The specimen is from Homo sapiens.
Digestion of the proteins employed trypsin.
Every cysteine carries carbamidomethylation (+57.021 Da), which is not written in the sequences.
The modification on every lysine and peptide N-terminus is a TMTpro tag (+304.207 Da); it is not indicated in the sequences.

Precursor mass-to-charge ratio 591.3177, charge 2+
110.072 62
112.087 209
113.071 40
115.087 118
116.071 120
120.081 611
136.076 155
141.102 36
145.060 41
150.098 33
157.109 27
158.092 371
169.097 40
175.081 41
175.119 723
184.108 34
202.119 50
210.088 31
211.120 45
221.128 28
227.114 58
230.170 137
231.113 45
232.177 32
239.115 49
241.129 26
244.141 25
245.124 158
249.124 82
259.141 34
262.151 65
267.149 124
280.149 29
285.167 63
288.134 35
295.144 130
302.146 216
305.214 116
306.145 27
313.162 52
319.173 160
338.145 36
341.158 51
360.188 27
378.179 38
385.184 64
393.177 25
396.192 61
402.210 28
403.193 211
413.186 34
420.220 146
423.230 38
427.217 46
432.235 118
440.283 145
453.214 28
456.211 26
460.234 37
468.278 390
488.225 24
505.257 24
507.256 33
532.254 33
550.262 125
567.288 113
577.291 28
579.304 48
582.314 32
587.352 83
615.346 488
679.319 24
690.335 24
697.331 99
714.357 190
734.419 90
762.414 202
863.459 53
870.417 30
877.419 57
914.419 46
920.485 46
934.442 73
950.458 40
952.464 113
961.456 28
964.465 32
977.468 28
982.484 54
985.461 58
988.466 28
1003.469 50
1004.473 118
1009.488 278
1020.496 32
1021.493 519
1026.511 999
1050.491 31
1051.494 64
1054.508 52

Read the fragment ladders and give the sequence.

The precursor at m/z 591.3177 with charge 2+ has a neutral mass of 1180.621 Da.

From a start of water plus a proton (19.018), the y ions read from the C-terminal end:
y1 175.119: +156.101 = R
y2 262.151: +87.032 = S
y3 319.173: +57.022 = G
y4 420.220: +101.047 = T
y5 567.288: +147.068 = F
y6 714.357: +147.069 = F
Spacing between the final y ion and MH+: 467.27 = Y with the terminal +304.21

In the b series, reading runs from the N-terminus and begins at a proton (1.007):
b1 468.278: +467.271 = Y with the terminal +304.21
b2 615.346: +147.068 = F
b3 762.414: +147.068 = F
b4 863.459: +101.045 = T
b5 920.485: +57.026 = G
Subtract the last b ion from the whole peptide (MH+, less water): 243.13 = possibly R + S (order not shown)

The peptide in the match is YFFTGSR, at 1180.620 Da by calculation.

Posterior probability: 99%
Ions assigned:
112.087 → imm(R-NH3)
120.081 → imm(F)
136.076 → imm(Y)
145.060 → internal-GS
157.109 → y1-H2O+
158.092 → y1-NH3+
175.119 → y1+
221.128 → internal-FT-CO
231.113 → internal-FT-H2O
244.141 → y2-H2O+
245.124 → y2-NH3+
249.124 → internal-FT
262.151 → y2+
267.149 → internal-FF-CO
288.134 → internal-FTG-H2O
295.144 → internal-FF
302.146 → y3-NH3+
305.214 → whole tag
306.145 → internal-FTG
319.173 → y3+
378.179 → internal-FFT-H2O
393.177 → internal-FTGS
396.192 → internal-FFT
402.210 → y4-H2O+
403.193 → y4-NH3+
420.220 → y4+
440.283 → a1+
453.214 → internal-FFTG
468.278 → b1+
550.262 → y5-NH3+
567.288 → y5+
582.314 → parent-H2O++
587.352 → a2+
615.346 → b2+
697.331 → y6-NH3+
714.357 → y6+
734.419 → a3+
762.414 → b3+
863.459 → b4+
920.485 → b5+